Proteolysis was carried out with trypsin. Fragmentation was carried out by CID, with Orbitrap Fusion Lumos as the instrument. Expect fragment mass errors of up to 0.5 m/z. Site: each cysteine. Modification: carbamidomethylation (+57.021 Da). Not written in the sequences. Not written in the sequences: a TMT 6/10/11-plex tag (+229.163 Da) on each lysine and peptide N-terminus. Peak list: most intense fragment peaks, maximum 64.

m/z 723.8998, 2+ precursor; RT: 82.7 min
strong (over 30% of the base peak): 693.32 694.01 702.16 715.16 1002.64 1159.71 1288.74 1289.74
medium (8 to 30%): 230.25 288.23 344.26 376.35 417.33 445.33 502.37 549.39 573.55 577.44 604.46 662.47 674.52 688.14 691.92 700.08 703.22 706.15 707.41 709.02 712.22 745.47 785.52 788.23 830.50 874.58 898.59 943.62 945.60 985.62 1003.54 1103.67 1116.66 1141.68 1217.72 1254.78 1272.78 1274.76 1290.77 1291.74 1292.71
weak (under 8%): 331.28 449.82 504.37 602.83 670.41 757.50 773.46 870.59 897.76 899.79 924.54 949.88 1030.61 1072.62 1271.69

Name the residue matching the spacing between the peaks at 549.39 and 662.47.
The spacing of 113.08 matches leucine or isoleucine (L/I), whose residue mass is 113.08.

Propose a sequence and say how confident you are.
NTGPWLSSSLR [99%]

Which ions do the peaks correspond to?
288.23 = y2, 344.26 = b1, 417.33 = a2, 445.33 = b2, 502.37 = b3, 549.39 = y5, 662.47 = y6, 715.16 = prec-H2O++, 757.50 = a5, 785.52 = b5, 830.50 = y7-H2O, 870.59 = a6, 898.59 = b6, 945.60 = y8, 985.62 = b7, 1002.64 = y9, 1003.54 = y9 M+1, 1072.62 = b8, 1103.67 = y10, 1141.68 = b9-H2O, 1159.71 = b9, 1254.78 = b10-H2O, 1272.78 = b10

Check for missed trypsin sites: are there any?
None present.

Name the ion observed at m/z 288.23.
Identity of m/z 288.23: y2 - the last 2 residues (LR), charge 1+.

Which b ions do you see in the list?
b1, b2, b3, b5, b6, b7, b8, b9 and b10.

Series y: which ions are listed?
y2, y5, y6, y8, y9 and y10.